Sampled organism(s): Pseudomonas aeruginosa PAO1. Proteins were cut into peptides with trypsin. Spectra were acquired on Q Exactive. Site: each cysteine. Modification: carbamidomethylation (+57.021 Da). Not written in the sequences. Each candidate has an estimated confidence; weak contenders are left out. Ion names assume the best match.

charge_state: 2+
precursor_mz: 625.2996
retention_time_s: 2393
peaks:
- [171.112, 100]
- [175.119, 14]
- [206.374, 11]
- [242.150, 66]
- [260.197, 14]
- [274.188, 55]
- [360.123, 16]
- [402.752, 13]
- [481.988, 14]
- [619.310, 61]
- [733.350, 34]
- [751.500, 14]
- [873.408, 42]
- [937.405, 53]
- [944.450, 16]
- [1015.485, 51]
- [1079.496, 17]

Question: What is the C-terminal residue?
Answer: That is lysine (K).

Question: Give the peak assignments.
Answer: 260.197 is y2, 619.310 is y5, 733.350 is y6, 937.405 is y8, 1079.496 is y10, 171.112 is b2, 242.150 is b3, 873.408 is y8-CH4SO, 944.450 is y9-CH4SO, 1015.485 is y10-CH4SO, 360.123 is internal PM[Oxidation]D

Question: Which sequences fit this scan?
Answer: AVAAGM[Oxidation]NPM[Oxidation]DLK, 99%

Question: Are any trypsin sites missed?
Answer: No site was missed.

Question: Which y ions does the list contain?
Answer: y2, y5, y6, y8 and y10.